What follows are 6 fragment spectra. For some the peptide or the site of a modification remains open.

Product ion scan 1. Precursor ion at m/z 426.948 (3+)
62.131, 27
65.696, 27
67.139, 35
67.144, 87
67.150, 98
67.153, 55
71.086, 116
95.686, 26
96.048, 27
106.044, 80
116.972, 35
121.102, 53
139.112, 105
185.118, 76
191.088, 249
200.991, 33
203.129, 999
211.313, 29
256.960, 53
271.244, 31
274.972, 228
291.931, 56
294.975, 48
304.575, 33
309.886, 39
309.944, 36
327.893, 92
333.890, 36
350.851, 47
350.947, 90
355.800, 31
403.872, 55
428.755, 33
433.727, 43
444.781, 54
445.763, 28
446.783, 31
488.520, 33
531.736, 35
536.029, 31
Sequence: unidentified

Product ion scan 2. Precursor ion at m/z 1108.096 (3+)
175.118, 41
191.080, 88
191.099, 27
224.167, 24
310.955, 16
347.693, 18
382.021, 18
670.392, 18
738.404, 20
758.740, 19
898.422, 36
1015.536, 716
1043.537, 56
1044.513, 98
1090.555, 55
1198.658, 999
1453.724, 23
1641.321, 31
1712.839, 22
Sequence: no confident match

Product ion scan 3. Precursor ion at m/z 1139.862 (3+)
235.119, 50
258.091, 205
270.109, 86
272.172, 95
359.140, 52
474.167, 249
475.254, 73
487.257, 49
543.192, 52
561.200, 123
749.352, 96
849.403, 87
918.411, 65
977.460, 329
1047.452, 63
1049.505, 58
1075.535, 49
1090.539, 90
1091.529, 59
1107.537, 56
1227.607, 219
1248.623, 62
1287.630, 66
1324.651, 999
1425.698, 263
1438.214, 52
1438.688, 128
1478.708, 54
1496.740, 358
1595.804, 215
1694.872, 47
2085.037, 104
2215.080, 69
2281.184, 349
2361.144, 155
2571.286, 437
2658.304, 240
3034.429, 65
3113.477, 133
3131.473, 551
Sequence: unassigned

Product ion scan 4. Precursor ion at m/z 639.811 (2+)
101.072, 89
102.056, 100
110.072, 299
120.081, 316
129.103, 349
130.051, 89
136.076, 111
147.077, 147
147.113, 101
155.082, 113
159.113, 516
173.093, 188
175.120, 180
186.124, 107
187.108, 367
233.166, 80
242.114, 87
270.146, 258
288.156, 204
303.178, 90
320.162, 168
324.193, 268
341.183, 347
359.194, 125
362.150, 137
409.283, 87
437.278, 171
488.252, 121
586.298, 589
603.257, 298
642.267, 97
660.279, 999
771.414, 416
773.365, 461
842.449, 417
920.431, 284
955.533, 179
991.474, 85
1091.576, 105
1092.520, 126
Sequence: WTAAGVPYEER
Reliability: 60%
Fragment assignments:
- 136.076: immonium Y
- 175.120: y1
- 586.298: b6
- 920.431: y8
- 991.474: y9
- 1092.520: y10

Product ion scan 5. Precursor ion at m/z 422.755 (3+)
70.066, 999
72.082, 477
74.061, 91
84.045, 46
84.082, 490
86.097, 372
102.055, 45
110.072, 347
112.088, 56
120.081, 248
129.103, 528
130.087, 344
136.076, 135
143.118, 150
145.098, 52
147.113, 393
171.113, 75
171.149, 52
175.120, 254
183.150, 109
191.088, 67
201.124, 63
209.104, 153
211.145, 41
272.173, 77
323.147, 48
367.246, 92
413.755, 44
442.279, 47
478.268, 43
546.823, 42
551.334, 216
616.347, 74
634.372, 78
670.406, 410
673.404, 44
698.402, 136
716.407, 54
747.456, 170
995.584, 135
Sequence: unknown

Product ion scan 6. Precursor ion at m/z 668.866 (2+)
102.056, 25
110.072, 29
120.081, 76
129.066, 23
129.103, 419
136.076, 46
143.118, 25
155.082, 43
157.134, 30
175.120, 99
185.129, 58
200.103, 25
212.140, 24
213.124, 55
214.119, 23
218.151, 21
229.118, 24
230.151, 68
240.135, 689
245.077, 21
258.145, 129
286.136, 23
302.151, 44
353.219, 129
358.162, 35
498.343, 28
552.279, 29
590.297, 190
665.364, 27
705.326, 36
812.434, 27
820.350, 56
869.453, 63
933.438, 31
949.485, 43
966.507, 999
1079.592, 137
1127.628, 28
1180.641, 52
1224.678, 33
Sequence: not identified

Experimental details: Organism of origin: Streptomyces rimosus subsp. rimosus. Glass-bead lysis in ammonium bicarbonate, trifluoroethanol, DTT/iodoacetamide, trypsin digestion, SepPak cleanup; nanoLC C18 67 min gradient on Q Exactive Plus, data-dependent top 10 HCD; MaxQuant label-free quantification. Proteins were digested with trypsin. Charge deconvolution was applied to those fragments whose charge was readable.